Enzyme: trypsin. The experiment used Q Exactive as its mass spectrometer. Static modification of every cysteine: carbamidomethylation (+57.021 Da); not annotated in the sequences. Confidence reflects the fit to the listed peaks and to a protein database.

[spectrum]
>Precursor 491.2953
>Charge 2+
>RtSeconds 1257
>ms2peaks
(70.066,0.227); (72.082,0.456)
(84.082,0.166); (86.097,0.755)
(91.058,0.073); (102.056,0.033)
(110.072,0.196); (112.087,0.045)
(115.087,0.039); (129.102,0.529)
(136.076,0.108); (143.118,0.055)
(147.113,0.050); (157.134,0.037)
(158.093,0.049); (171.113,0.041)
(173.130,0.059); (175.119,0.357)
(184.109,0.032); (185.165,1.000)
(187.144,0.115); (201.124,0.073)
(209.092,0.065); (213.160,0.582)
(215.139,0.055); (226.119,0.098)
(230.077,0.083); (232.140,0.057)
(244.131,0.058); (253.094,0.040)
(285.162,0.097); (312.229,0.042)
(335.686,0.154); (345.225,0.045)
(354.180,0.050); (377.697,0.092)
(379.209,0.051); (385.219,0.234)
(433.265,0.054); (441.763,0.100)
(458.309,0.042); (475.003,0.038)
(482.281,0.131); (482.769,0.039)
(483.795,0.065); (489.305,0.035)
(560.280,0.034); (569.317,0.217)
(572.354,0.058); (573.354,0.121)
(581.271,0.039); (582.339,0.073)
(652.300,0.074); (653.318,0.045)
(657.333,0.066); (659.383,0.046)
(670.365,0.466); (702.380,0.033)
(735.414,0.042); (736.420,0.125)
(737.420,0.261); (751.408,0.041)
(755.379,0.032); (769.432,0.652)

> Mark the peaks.
y1 +R (175.119), y2 +G (232.140), y3 +L (345.225), y4 +H (482.281), y5 +S (569.317), y5²⁺ (285.162), y6 +T (670.365), y6²⁺ (335.686), y7 +V (769.432), y7²⁺ (385.219), y8²⁺ +I (441.763), b2 +VI (213.160), b3 +V (312.229), y1-NH3 (158.093), a2 (185.165), int(LG-CO) (143.118), int(LG) (171.113), int(VT-CO) (173.130), int(VT) (201.124), immonium V (72.082), immonium L/I (86.097), immonium H (110.072), immonium R-NH3 (112.087)

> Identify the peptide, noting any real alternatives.
VIVTSHLGR (0.99)

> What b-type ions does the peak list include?
b2 and b3.

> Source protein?
Phosphoglycerate kinase (pgk, Q0RH06), residues 56 to 64.

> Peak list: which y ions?
y1, y2, y3, y4, y5, y6, y7 and y8.

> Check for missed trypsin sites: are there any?
Missed cleavages: none.